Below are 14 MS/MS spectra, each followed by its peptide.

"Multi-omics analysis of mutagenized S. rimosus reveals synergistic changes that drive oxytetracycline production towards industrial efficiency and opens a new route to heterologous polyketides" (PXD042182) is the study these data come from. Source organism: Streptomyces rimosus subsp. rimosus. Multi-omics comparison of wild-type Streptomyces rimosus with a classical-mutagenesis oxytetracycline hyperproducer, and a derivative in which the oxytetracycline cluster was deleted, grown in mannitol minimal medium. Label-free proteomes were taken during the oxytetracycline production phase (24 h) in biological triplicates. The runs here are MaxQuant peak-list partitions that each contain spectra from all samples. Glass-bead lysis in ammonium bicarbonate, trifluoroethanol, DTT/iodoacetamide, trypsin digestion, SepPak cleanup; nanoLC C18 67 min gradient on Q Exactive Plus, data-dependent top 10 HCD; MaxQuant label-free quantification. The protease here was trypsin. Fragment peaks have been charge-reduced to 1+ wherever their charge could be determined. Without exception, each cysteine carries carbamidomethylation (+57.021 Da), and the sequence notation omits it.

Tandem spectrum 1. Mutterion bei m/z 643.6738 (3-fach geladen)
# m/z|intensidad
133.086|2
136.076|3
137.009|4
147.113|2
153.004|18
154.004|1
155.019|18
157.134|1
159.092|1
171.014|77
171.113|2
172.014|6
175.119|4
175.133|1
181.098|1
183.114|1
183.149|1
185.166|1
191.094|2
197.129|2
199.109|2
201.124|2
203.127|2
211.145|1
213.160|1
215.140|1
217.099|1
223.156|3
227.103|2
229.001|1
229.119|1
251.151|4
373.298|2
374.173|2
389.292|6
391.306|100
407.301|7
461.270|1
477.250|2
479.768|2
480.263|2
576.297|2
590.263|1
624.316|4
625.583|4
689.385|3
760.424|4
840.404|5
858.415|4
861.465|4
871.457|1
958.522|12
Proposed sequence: HIPEFFSLPTAIDNSLK
Certainty: good
Marked peaks:
147.113,y1
461.270,y4
576.297,y5
689.385,y6
760.424,y7
861.465,y8
958.522,y9
479.768,y9²⁺
251.151,b2
477.250,b4
624.316,b5
858.415,b7
840.404,b7-H2O
223.156,a2

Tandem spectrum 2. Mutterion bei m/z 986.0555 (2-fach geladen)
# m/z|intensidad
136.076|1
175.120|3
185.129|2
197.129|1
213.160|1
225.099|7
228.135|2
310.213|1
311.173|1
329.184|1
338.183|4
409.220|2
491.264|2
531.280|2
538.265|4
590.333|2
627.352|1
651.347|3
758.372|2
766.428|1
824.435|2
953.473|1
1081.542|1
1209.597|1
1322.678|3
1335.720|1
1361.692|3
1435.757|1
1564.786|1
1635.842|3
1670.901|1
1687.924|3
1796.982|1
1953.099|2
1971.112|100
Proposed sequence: AIVPVLPTREEFPYAIR
Certainty: good
Marked peaks:
175.120,y1
766.428,y6
1687.924,y14
185.129,b2
1361.692,y11-NH3
1670.901,y14-NH3
1971.112,precursor
136.076,immonium Y

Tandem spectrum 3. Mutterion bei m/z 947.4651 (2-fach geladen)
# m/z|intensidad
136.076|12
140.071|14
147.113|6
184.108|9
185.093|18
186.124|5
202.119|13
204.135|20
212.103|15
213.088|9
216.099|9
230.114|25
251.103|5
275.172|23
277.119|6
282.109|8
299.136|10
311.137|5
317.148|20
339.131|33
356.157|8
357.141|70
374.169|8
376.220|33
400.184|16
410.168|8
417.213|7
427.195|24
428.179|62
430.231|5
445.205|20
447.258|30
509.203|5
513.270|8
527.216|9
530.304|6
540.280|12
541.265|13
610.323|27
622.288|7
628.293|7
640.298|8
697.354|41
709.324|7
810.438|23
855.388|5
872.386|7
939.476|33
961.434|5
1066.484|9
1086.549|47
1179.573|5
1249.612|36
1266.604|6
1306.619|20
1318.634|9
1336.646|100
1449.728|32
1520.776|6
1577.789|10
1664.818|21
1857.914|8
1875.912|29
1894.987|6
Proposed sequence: QTSGAISYFELSYATAGK
Certainty: firm
Marked peaks:
147.113,y1
204.135,y2
275.172,y3
376.220,y4
447.258,y5
610.323,y6
697.354,y7
810.438,y8
939.476,y9
1086.549,y10
1249.612,y11
1336.646,y12
1449.728,y13
1520.776,y14
1577.789,y15
1664.818,y16
230.114,b2
317.148,b3
374.169,b4
445.205,b5
186.124,y2-H2O
430.231,y5-NH3
1318.634,y12-H2O
212.103,b2-H2O
213.088,b2-NH3
299.136,b3-H2O
356.157,b4-H2O
357.141,b4-NH3
427.195,b5-H2O
428.179,b5-NH3
540.280,b6-H2O
541.265,b6-NH3
628.293,b7-NH3
1066.484,b10-H2O
1179.573,b11-H2O
1266.604,b12-H2O
202.119,a2
417.213,a5
216.099,internal SGA
251.103,internal SY
277.119,internal FE
527.216,internal SYFE
136.076,immonium Y

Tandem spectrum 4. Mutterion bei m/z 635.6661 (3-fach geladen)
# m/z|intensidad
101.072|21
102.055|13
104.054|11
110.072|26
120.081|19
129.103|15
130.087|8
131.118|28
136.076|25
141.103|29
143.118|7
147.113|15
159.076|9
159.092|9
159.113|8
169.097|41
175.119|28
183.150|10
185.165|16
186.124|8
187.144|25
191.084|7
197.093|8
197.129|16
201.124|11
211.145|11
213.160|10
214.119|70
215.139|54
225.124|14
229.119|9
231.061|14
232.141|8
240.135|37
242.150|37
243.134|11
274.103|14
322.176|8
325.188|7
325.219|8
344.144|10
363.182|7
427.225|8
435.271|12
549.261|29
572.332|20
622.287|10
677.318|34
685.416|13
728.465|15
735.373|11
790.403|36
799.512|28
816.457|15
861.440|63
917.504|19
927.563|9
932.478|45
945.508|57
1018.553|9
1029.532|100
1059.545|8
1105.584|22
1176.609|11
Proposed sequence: LQTLTGDASTTMLHFLR
Certainty: firm
Marked peaks:
175.119,y1
435.271,y3
572.332,y4
685.416,y5
816.457,y6
917.504,y7
1018.553,y8
1105.584,y9
242.150,b2
225.124,b2-NH3
325.188,b3-H2O
274.103,internal TGD
101.072,immonium Q
104.054,immonium M
110.072,immonium H
120.081,immonium F

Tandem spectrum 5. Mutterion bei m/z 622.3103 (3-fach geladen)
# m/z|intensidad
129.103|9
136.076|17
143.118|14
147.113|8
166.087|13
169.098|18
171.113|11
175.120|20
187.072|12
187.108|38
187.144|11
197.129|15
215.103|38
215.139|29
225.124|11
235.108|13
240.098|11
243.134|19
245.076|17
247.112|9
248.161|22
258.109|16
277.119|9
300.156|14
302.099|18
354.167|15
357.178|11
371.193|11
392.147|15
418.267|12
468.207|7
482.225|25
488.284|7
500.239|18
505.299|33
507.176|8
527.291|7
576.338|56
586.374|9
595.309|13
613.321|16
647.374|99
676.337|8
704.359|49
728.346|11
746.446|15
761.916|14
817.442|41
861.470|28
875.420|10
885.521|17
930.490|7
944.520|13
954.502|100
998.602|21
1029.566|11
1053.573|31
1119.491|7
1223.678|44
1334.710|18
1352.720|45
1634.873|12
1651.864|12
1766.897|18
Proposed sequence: ELEQIDFEDVAASGLTK
Certainty: firm
Marked peaks:
147.113,y1
248.161,y2
418.267,y4
505.299,y5
576.338,y6
647.374,y7
746.446,y8
861.470,y9
243.134,b2
500.239,b4
613.321,b5
728.346,b6
875.420,b7
1119.491,b9
129.103,y1-H2O
225.124,b2-H2O
354.167,b3-H2O
482.225,b4-H2O
595.309,b5-H2O
215.139,a2
357.178,internal QID
371.193,internal LEQ
392.147,internal DFE
507.176,internal DFED

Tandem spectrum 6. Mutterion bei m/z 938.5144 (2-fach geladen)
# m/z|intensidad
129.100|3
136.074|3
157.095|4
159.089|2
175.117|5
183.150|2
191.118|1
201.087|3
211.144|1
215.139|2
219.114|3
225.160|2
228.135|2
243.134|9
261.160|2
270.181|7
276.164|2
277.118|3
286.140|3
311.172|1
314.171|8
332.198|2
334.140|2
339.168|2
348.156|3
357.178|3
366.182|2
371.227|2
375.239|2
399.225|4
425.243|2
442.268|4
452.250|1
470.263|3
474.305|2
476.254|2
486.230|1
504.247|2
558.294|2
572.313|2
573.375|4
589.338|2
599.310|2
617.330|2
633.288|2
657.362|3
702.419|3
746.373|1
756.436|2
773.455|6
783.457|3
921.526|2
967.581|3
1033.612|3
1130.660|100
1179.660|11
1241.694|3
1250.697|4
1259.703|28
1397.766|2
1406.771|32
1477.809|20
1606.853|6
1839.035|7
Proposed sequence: GVLEAFEPIFAEVVVTR
Certainty: firm
Marked peaks:
175.117,y1
276.164,y2
375.239,y3
474.305,y4
573.375,y5
702.419,y6
773.455,y7
1033.612,y9
1130.660,y10
1259.703,y11
1406.771,y12
1477.809,y13
1606.853,y14
157.095,b2
270.181,b3
399.225,b4
470.263,b5
617.330,b6
746.373,b7
756.436,y7-NH3
1241.694,y11-H2O
452.250,b5-H2O
129.100,a2
371.227,a4
442.268,a5
589.338,a6
183.150,internal PI-CO
191.118,internal AF-CO
201.087,internal EA
211.144,internal PI
215.139,internal LE-CO
219.114,internal AF
243.134,internal LE
261.160,internal IF
277.118,internal FE
314.171,internal LEA
332.198,internal IFA
348.156,internal EAF
558.294,internal PIFAE
657.362,internal PIFAEV

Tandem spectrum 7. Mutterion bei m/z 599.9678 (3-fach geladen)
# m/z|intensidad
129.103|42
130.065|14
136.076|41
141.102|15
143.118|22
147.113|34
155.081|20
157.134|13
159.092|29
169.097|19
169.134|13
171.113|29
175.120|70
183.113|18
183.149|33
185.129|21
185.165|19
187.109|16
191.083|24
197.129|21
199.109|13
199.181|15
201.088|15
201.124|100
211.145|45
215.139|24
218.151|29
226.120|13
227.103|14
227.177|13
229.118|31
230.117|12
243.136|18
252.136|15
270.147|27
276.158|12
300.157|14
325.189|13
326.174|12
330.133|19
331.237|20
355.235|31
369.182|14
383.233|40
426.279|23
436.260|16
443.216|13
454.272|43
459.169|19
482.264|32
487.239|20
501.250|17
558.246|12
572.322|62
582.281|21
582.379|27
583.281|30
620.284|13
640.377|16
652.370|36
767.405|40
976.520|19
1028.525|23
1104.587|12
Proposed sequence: DLDDVLVNFDGITYAK
Certainty: firm
Marked peaks:
147.113,y1
218.151,y2
482.264,y4
652.370,y6
767.405,y7
1028.525,y9
229.118,b2
459.169,b4
558.246,b5
129.103,y1-H2O
201.124,a2
330.133,internal DDV
443.216,internal LDDV
136.076,immonium Y

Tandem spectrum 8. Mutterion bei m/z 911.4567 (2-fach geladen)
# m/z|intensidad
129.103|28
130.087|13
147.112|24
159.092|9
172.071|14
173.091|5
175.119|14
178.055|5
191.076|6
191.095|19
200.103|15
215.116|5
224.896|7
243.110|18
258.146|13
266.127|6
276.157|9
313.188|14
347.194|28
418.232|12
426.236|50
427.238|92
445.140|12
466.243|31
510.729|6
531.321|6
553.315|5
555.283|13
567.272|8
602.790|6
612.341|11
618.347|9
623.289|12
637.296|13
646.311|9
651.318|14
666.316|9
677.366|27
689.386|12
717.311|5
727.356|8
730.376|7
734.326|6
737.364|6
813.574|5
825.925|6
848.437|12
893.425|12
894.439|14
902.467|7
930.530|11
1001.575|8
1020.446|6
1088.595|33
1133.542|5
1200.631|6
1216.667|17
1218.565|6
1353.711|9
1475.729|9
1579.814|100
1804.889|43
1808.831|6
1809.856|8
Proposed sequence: NGAPEHQSAGALASLAAEK
Certainty: firm
Marked peaks:
147.112,y1
276.157,y2
347.194,y3
418.232,y4
531.321,y5
618.347,y6
689.386,y7
930.530,y10
1001.575,y11
1088.595,y12
1216.667,y13
1353.711,y14
677.366,y14²⁺
1579.814,y16
825.925,y17²⁺
172.071,b2
243.110,b3
734.326,b7
1020.446,b11
510.729,b11²⁺
1133.542,b12
567.272,b12²⁺
602.790,b13²⁺
646.311,b14²⁺
1475.729,b16
129.103,y1-H2O
130.087,y1-NH3
258.146,y2-H2O
637.296,b14-H2O²⁺
215.116,a3
902.467,precursor-H2O²⁺
200.103,internal AGA
266.127,internal HQ
313.188,internal AGAL

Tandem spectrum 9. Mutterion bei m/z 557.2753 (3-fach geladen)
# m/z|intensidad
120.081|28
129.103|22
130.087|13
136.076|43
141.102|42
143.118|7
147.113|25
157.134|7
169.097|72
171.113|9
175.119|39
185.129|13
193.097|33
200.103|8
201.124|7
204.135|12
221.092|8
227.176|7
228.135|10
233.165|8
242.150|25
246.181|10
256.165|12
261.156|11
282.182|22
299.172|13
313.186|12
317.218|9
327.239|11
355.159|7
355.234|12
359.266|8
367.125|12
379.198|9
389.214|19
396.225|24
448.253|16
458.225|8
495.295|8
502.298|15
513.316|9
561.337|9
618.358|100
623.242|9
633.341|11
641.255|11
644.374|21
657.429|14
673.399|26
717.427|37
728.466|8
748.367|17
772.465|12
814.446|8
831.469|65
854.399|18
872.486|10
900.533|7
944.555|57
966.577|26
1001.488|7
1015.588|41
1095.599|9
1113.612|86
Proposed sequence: GYDAEYAQVGAELKR
Certainty: good
Marked peaks:
175.119,y1
673.399,y6
772.465,y7
900.533,y8
221.092,b2
748.367,b14²⁺
193.097,a2
136.076,immonium Y

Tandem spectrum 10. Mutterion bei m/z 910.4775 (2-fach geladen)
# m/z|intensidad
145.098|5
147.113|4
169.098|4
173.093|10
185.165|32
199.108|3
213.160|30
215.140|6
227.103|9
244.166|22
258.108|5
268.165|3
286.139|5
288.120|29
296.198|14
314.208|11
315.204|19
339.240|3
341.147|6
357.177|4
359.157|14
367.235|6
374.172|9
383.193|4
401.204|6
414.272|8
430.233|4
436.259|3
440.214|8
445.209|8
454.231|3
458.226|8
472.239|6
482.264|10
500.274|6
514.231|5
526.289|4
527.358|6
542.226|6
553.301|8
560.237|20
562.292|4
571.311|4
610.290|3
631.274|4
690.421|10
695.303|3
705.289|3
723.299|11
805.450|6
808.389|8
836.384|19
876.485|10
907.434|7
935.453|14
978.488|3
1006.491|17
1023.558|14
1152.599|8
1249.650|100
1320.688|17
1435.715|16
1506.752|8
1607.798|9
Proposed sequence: VLTADAPEFADYLVAPK
Certainty: firm
Marked peaks:
147.113,y1
244.166,y2
315.204,y3
414.272,y4
527.358,y5
690.421,y6
805.450,y7
876.485,y8
1023.558,y9
1152.599,y10
1249.650,y11
1320.688,y12
1435.715,y13
1506.752,y14
1607.798,y15
213.160,b2
314.208,b3
500.274,b5
571.311,b6
430.233,y8-NH3²⁺
296.198,b3-H2O
367.235,b4-H2O
482.264,b5-H2O
553.301,b6-H2O
185.165,a2
145.098,internal TA-CO
169.098,internal AP
173.093,internal TA
199.108,internal PE-CO
215.140,internal LT
227.103,internal PE
258.108,internal ADA
268.165,internal VAP
288.120,internal TAD
359.157,internal TADA
374.172,internal PEF
401.204,internal LTAD
445.209,internal APEF
560.237,internal PEFAD
723.299,internal PEFADY

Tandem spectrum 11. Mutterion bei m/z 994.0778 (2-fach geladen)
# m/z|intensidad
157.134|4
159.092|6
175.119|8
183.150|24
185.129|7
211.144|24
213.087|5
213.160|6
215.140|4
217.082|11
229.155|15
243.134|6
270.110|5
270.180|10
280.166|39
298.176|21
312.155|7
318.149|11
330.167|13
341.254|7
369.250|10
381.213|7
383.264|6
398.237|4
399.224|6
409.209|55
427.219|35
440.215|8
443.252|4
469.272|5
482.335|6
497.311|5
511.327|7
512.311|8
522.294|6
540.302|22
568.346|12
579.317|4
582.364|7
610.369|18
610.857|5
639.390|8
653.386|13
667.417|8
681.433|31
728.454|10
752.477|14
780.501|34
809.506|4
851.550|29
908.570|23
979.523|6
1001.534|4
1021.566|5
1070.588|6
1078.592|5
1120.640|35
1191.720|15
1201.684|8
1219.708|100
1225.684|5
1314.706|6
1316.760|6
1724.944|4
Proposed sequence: LVGVLGAAVAGPDVPISELLP
Certainty: firm
Marked peaks:
229.155,y2
213.160,b2
270.180,b3
369.250,b4
482.335,b5
681.433,b8
780.501,b9
1120.640,b13
1219.708,b14
1316.760,b15
211.144,y2-H2O
540.302,y5-H2O
653.386,y6-H2O
341.254,a4
1191.720,a14
213.087,internal PD
215.140,internal EL-CO
217.082,internal SE
243.134,internal EL
270.110,internal GPD
280.166,internal PIS-H2O
298.176,internal PIS
312.155,internal PDV
330.167,internal ISE
409.209,internal PDVP
427.219,internal PISE
443.252,internal ISEL
522.294,internal PDVPI

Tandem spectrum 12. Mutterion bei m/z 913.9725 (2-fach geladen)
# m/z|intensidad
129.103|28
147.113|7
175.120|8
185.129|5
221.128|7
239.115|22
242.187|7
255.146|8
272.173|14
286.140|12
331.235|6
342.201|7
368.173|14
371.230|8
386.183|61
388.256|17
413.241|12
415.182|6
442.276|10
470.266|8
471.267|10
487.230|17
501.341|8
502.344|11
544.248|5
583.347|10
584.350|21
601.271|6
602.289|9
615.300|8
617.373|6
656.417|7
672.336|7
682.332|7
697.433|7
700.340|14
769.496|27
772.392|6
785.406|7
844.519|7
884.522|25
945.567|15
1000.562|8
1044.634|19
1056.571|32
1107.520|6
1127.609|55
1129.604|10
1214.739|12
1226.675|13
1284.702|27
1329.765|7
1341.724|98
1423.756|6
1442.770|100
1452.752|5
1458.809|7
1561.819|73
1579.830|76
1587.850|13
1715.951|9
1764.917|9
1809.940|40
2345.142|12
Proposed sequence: TFHTGGVAGDDITLGLPR
Certainty: firm
Marked peaks:
175.120,y1
272.173,y2
442.276,y4
656.417,y6
769.496,y7
884.522,y8
1056.571,y10
1127.609,y11
1226.675,y12
386.183,b3
487.230,b4
544.248,b5
601.271,b6
700.340,b7
255.146,y2-NH3
1423.756,y15-H2O
368.173,b3-H2O
682.332,b7-H2O
221.128,a2

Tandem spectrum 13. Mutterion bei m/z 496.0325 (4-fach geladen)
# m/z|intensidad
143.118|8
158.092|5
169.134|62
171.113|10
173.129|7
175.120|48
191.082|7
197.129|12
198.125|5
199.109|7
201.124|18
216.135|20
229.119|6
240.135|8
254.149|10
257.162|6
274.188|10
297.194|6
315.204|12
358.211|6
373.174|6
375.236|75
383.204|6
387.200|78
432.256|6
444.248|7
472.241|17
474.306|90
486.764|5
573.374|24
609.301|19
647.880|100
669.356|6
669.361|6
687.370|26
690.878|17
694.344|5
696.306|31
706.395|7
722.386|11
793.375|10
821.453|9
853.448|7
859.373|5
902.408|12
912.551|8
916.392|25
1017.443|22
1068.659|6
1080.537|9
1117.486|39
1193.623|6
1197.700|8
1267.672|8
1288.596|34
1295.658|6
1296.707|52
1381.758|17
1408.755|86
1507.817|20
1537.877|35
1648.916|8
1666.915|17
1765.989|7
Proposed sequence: SKVEKDPERPEIVVTVR
Certainty: firm
Marked peaks:
175.120,y1
274.188,y2
375.236,y3
474.306,y4
573.374,y5
912.551,y8
1068.659,y9
1197.700,y10
647.880,y11²⁺
432.256,y11³⁺
1537.877,y13
1666.915,y14
1765.989,y15
216.135,b2
315.204,b3
444.248,b4
687.370,b6
1295.658,b11
1408.755,b12
1507.817,b13
158.092,y1-NH3
257.162,y2-NH3
358.211,y3-NH3
1648.916,y14-H2O
198.125,b2-H2O
199.109,b2-NH3
297.194,b3-H2O
669.356,b6-H2O
1267.672,a11
173.129,internal VT-CO
201.124,internal VT
229.119,internal VE
373.174,internal EKD
383.204,internal PER
472.241,internal VEKD
609.301,internal PERPE
722.386,internal PERPEI

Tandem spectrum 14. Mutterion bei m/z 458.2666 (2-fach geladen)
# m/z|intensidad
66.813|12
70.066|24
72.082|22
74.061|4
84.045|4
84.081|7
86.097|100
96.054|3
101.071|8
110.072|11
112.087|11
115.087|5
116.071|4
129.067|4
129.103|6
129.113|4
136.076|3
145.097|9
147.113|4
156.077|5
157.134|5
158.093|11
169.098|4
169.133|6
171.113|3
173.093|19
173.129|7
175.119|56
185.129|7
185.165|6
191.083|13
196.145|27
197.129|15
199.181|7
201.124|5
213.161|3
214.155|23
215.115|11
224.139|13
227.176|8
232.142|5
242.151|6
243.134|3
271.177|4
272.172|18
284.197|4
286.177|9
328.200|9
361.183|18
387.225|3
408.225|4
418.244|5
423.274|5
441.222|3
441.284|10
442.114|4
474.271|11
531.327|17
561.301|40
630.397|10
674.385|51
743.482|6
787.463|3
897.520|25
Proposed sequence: QIISIGER
Certainty: firm
Marked peaks:
175.119,y1
361.183,y3
474.271,y4
561.301,y5
674.385,y6
787.463,y7
242.151,b2
158.093,y1-NH3
224.139,b2-H2O
101.071,a1
214.155,a2
171.113,internal IG
173.129,internal IS-CO
199.181,internal II-CO
201.124,internal IS
227.176,internal II
84.045,immonium E-H2O
86.097,immonium L/I
112.087,immonium R-NH3
129.113,immonium R